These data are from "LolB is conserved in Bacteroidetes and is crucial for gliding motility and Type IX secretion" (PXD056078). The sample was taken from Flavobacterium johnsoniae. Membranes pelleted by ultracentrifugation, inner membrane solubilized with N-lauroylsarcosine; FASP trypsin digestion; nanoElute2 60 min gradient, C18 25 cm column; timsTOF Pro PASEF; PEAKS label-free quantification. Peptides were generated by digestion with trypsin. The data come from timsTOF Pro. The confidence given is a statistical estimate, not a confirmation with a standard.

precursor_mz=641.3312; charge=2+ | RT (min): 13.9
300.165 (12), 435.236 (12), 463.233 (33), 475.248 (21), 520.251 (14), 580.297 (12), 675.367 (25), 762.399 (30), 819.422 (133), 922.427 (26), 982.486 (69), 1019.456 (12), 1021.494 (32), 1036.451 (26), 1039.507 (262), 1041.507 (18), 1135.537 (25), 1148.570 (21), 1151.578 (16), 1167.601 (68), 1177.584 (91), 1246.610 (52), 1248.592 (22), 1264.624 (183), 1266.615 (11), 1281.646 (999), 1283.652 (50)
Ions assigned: y4 475.248 | y6 675.367 | y7 762.399 | y8 819.422 | y9 982.486 | y10 1039.507 | y11 1167.601 | b3 300.165 | b4 463.233 | b5 520.251 | b9 922.427 | b11 1135.537 | y10-H2O 1021.494 | a4 435.236 | precursor 1281.646
Suggested sequence: NKGYGSSIDNVK, 99%
PTMs: none; Molecular formula: C54H88N16O20; Calculated mass: 1280.6361 Da; Precursor error: +9.2 ppm; Backbone bonds with an ion: 9 of 11; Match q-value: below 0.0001; Observed mass: 1280.648 Da; Order taken from the database: S7-I8, N10-V11